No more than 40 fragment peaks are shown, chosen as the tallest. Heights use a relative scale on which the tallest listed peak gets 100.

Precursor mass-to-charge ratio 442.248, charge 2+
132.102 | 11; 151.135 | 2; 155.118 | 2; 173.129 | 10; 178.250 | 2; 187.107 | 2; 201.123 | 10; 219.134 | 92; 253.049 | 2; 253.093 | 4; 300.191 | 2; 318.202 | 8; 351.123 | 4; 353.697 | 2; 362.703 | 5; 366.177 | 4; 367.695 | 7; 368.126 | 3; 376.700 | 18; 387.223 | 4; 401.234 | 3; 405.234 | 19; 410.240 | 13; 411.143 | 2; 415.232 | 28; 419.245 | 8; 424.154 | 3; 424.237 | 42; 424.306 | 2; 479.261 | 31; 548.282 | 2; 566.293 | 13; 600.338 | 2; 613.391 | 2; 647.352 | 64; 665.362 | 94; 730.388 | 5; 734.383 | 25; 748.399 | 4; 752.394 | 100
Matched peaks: 132.102 = y1 +L, 219.134 = y2 +S, 318.202 = y3 +V, 405.234 = y4 +S, 253.093 = b2 +DH, 366.177 = b3 +L, 479.261 = b4 +L, 566.293 = b5 +S, 665.362 = b6 +V, 752.394 = b7 +S, 376.700 = b7++, 201.123 = y2-H2O, 300.191 = y3-H2O, 387.223 = y4-H2O, 613.391 = y6-H2O, 548.282 = b5-H2O, 647.352 = b6-H2O, 734.383 = b7-H2O, 367.695 = b7-H2O++, 187.107 = int(SV)
Best hit: DHLLSVSL 0.99
Modified residues: none
Molecular formula: C39H66N10O13
Theoretical neutral mass: 882.4811 Da
Bond coverage: 6 of 7
Observed mass: 882.481 Da
Residues the ladder does not order: D1-H2

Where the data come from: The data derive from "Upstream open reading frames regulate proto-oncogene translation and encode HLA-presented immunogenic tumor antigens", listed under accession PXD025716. Derived from Homo sapiens. HLA class I immunoaffinity purification with pan-HLA antibody W6/32 from CD34-enriched progenitor cells; peptides separated on 25 cm PepMap nano-LC column, 90 min gradient, Orbitrap Fusion Lumos, data-dependent top-speed CID, m/z 400–650. The sample: material: CD34-enriched hematopoietic progenitor cells from mobilized blood; clinical group: benign (no hematological malignancy); extract: HLA class I peptides (W6/32 immunoaffinity); method: nano-LC-MS/MS, Orbitrap Fusion Lumos, CID, positive. The peptides were not produced by a protease digestion step. Tandem mass spectra were obtained by CID.